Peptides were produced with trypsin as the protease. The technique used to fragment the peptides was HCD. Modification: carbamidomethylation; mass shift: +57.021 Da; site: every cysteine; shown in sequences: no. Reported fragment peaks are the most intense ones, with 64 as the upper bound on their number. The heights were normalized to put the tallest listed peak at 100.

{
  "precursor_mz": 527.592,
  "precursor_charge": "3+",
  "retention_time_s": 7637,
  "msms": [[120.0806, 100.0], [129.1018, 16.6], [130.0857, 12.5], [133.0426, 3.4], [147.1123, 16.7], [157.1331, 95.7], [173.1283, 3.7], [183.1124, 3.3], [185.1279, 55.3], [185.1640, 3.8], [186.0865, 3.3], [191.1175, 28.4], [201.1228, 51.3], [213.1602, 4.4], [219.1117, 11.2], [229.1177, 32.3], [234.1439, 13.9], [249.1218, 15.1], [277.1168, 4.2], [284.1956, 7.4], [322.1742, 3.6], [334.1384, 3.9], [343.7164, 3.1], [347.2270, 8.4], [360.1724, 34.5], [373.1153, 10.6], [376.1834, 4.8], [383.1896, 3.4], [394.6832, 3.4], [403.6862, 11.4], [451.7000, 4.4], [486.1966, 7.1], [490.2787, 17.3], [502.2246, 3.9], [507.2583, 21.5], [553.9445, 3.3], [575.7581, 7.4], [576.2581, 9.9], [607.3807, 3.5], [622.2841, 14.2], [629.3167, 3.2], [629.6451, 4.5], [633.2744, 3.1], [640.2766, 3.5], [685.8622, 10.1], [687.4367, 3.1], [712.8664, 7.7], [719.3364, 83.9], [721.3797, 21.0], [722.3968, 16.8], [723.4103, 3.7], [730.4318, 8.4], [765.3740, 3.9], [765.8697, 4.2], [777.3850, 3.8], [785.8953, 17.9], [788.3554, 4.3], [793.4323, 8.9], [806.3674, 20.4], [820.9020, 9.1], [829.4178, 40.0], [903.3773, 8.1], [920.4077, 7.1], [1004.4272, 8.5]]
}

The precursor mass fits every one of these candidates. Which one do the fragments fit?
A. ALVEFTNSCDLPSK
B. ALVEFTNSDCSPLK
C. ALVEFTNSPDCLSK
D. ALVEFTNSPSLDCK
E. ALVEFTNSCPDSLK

Candidate C.

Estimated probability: 99%
Ions assigned:
  147.11 y1
  234.14 y2
  347.23 y3
  507.26 y4
  622.28 y5
  719.34 y6
  360.17 y6^2
  806.37 y7
  403.69 y7^2
  920.41 y8
  185.13 b2
  284.20 b3
  129.10 y1-H2O
  130.09 y1-NH3
  788.36 y7-H2O
  394.68 y7-H2O^2
  903.38 y8-NH3
  451.70 y8-H2O^2
  1004.43 y9-NH3
  502.22 y9-H2O^2
  575.76 y10-H2O^2
  576.26 y10-NH3^2
  640.28 y11-H2O^2
  157.13 a2
  173.13 int(LS-CO)
  183.11 int(LS-H2O)
  185.16 int(LV-CO)
  201.12 int(LS)
  213.16 int(LV)
  229.12 int(VE)
  249.12 int(FT)
  277.12 int(EF)
  373.12 int(PDC)
  376.18 int(VEF)
  486.20 int(PDCL)
  120.08 imm(F)
  133.04 imm(C(cam))